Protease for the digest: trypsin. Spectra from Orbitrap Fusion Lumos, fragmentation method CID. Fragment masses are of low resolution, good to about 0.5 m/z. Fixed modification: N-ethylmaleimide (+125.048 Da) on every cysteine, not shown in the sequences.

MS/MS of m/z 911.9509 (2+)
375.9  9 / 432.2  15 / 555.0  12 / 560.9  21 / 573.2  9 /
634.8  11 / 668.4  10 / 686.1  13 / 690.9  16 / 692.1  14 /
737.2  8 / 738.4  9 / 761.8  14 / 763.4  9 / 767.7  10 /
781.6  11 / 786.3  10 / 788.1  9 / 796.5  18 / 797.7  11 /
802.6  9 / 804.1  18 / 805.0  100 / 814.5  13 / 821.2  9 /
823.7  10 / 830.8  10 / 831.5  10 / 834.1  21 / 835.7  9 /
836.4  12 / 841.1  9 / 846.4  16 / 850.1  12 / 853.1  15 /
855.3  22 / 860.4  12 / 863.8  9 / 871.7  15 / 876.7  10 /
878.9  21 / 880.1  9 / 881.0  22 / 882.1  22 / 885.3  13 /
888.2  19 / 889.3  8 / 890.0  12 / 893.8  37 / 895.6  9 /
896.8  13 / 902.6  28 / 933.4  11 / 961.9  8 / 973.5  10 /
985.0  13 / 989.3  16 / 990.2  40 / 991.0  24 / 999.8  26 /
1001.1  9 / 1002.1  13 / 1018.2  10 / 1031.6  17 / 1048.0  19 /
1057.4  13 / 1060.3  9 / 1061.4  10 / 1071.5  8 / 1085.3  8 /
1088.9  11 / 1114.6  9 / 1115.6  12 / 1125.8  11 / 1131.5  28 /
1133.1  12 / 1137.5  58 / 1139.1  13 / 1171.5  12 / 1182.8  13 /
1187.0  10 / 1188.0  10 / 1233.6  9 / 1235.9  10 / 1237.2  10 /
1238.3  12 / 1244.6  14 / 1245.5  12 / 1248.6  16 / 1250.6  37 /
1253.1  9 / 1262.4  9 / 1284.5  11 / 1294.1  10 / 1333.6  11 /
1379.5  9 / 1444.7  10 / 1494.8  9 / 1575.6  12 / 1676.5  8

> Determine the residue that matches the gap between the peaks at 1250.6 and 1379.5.
The gap amounts to 128.9; the matching residue is glutamate (E) at residue mass 129.0.

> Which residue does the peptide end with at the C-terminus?
Lysine, i.e. K.

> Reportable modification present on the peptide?
Yes, this peptide carries oxidation on M7.

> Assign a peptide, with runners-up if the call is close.
TINDEIM(+15.99)GQIMEAITK (confidence 99%)

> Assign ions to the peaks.
432.2 [y4] | 555.0 [b5-H2O] | 573.2 [b5] | 668.4 [b6-H2O] | 686.1 [b6] | 805.0 [y14²⁺] | 933.4 [y8] | 990.2 [y9] | 1131.5 [b10] | 1137.5 [y10] | 1244.6 [b11-H2O] | 1250.6 [y11] | 1262.4 [b11] | 1379.5 [y12] | 1444.7 [b13-H2O] | 1494.8 [y13] | 1575.6 [b14] | 1676.5 [b15]

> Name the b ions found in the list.
b5, b6, b10, b11, b14 and b15.

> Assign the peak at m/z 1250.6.
The signal at m/z 1250.6 is annotated y11: the last 11 residues (IMGQIMEAITK), charge 1+.

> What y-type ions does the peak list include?
y4, y8, y9, y10, y11, y12, y13 and y14.